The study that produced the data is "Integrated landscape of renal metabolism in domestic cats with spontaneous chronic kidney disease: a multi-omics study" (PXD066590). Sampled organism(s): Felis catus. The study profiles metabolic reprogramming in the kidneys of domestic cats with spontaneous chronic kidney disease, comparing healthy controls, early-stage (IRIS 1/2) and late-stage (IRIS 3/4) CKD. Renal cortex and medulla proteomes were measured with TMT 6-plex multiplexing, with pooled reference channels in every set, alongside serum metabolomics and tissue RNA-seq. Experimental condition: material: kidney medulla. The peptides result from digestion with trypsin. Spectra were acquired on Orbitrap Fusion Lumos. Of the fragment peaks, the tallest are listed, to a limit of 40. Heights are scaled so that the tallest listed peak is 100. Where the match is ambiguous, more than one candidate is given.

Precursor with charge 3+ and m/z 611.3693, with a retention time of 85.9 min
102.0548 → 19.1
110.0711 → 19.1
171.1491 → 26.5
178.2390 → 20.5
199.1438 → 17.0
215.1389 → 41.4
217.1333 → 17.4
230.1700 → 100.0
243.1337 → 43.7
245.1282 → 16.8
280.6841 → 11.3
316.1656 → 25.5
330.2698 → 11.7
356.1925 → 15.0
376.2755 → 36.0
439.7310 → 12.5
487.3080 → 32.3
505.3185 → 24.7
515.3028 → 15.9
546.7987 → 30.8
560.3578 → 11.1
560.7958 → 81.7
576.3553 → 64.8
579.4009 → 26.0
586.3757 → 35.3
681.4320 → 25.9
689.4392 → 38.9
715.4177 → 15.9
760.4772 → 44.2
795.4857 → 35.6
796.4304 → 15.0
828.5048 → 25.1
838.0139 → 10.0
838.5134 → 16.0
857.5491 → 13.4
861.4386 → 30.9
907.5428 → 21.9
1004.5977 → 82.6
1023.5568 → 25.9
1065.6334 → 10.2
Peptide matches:
1. IEVEK(tmt)PFAIAK(tmt)E	firm, 99%
Molecular formula: C80[13C]8H144N16[15N]2O23
Theoretical neutral mass: 1831.0861 Da
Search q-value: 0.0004
Species: Felis catus
Order not shown by the fragments: I1-E2, V3-E4, K11-E12
Fragment assignments:
- 230.1700: intact tag
- 1004.5977: y7
- 576.3553: y3
- 760.4772: y5
- 243.1337: b2
- 215.1389: a2
- 689.4392: y4
- 795.4857: y10²⁺
- 586.3757: internal VEK(tmt)
- 487.3080: y2-H2O
- 681.4320: y8²⁺
- 316.1656: internal PFA
- 828.5048: b5
- 505.3185: y2
- 907.5428: y6
- 102.0548: imm. E
- 217.1333: internal PF-CO
- 245.1282: internal PF
- 715.4177: internal EVEK(tmt)
- 857.5491: internal PFAIAK(tmt)